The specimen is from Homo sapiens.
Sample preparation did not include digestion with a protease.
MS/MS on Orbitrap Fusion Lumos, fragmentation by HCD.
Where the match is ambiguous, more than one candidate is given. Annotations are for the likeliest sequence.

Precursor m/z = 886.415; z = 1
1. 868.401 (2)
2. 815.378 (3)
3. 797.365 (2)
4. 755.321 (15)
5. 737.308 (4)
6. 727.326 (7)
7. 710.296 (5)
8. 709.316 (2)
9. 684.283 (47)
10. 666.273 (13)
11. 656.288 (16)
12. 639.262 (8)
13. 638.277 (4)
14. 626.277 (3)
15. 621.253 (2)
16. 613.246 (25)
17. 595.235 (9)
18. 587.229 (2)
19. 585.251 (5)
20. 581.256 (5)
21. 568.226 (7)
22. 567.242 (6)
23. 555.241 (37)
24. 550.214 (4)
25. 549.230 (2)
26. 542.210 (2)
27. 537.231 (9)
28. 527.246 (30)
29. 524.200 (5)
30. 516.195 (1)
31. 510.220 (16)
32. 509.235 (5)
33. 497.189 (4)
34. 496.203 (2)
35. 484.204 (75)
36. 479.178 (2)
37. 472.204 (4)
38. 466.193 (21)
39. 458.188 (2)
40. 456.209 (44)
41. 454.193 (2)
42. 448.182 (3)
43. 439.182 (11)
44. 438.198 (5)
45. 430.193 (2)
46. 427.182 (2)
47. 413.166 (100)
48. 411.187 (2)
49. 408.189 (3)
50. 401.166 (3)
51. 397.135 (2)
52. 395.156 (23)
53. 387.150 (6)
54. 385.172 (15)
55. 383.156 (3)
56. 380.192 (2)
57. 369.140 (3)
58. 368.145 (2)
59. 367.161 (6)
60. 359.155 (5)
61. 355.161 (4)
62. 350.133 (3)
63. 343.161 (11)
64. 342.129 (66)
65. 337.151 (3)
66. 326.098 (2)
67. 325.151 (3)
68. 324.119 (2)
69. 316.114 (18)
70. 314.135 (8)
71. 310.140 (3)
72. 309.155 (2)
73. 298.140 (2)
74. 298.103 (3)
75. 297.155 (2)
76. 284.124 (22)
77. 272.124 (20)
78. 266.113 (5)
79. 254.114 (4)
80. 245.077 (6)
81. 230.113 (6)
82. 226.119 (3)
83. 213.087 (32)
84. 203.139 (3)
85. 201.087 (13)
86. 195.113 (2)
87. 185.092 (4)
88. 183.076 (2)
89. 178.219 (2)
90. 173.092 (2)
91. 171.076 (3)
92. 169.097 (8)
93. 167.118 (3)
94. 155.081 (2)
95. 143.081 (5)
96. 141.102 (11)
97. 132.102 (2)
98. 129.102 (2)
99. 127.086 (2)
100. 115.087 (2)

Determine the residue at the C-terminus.
L/I, that is, leucine or isoleucine.

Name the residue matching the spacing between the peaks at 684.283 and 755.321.
Observed 71.038, residue mass 71.037, matched to alanine (A).

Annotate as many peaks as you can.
{"y1 +L": 132.10, "y2 +A": 203.14, "y8": 815.38, "b2 +AP": 169.10, "b3 +D": 284.12, "b4 +E": 413.17, "b5 +A": 484.20, "b6 +A": 555.24, "b7 +E": 684.28, "b8 +A": 755.32, "y8-H2O": 797.37, "b4-H2O": 395.16, "b5-H2O": 466.19, "b6-H2O": 537.23, "b7-H2O": 666.27, "b8-H2O": 737.31, "a2": 141.10, "a4": 385.17, "a5": 456.21, "a6": 527.25, "a7": 656.29, "a8": 727.33, "parent-H2O": 868.40, "internal-AA-CO": 115.09, "internal-AA": 143.08, "internal-EA-CO": 173.09, "internal-EA-H2O": 183.08, "internal-PD-CO": 185.09, "internal-EA": 201.09, "internal-PD": 213.09, "internal-DE": 245.08, "internal-EAA-H2O": 254.11, "internal-EAA": 272.12, "internal-DEA-H2O": 298.10, "internal-DEA": 316.11, "internal-PDE-H2O": 324.12, "internal-PDE": 342.13, "internal-AAEA": 343.16, "internal-DEAA": 387.15, "internal-EAAE": 401.17, "internal-PDEAAE": 613.25}

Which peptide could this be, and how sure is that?
- APDEAAEAL, 99%